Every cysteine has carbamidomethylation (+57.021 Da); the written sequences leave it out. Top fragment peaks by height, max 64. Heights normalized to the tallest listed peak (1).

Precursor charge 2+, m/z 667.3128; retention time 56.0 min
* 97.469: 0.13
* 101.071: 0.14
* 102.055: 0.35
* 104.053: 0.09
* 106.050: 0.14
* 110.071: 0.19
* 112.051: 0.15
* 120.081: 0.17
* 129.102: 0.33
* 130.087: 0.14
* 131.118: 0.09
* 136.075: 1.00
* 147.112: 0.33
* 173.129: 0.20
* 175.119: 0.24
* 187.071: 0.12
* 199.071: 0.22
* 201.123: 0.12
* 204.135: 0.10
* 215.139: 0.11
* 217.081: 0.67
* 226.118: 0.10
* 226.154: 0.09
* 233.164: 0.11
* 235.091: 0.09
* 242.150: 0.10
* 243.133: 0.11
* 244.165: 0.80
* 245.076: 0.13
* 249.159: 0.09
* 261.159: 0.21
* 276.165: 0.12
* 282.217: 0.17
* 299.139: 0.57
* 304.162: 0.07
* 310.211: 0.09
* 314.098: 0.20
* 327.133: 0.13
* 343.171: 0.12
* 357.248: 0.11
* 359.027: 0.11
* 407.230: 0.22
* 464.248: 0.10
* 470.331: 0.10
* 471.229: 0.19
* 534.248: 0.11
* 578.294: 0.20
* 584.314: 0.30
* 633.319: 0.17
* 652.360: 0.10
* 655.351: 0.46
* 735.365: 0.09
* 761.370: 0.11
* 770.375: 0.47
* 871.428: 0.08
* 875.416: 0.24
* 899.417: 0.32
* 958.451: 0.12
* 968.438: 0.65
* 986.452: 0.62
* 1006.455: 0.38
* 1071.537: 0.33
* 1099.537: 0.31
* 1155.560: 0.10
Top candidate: RADQLADESLES
Probability correct: 99%
PTMs: none | Chemical formula: C53H88N16O24 | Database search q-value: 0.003 | Taxon: Mus musculus | Cleavage: one end was not made by the enzyme | Order not shown by the fragments: R1-D3
Fragment annotation: 101.071 is imm Q, 102.055 is imm E, 106.050 is y1, 217.081 is y2-H2O, 235.091 is y2, 343.171 is b3, 471.229 is b4, 584.314 is b5, 655.351 is b6, 770.375 is b7, 871.428 is a8, 899.417 is b8, 958.451 is a9, 968.438 is b9-H2O, 986.452 is b9, 1071.537 is a10, 1099.537 is b10

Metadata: Sample organism: Mus musculus. The protease here was trypsin. Instrument and fragmentation method: Q Exactive Plus, HCD.